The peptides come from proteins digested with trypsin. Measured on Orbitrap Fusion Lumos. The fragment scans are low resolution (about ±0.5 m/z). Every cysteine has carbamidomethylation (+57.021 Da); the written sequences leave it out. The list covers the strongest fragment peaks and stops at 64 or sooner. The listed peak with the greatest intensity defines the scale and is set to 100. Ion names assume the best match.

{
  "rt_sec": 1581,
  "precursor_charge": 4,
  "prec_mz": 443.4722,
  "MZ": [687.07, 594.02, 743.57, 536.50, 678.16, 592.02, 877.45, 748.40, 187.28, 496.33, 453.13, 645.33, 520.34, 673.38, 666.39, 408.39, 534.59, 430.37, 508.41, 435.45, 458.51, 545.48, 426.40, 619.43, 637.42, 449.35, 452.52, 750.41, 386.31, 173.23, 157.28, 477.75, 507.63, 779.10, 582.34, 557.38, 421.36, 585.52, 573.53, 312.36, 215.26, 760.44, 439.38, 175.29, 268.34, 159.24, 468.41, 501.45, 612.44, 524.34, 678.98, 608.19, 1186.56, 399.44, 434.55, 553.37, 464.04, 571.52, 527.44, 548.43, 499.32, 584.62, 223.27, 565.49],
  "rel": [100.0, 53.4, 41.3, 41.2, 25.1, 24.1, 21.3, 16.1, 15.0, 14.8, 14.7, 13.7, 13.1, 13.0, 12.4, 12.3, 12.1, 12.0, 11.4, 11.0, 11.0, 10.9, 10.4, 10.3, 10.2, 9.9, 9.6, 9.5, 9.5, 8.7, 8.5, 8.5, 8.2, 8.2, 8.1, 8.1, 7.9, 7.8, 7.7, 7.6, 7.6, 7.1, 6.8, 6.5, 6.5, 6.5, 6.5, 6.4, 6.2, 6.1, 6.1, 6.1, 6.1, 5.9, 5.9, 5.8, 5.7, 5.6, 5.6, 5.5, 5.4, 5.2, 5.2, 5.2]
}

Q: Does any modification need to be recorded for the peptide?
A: No, nothing to report.

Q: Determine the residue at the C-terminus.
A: R, arginine.

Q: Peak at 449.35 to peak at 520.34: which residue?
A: The separation is 70.99, consistent with alanine (A) at residue mass 71.04.

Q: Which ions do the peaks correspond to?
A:
Imm-W 159.24
y1 175.29
a2 187.28
b2 215.26
b3-H2O 268.34
y2 312.36
b4 399.44
y7-H2O^2 430.37
y3 449.35
y11^3 458.51
y12^3 496.33
y8^2 507.63
y4 520.34
y9^2 536.50
a5 557.38
y10^2 594.02
y5 619.43
y11^2 687.07
y12^2 743.57
y6 748.40
y13^2 779.10
y7 877.45
y10 1186.56

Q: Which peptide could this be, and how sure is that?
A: ITALWDGHEEVAHHR
Confidence: 0.99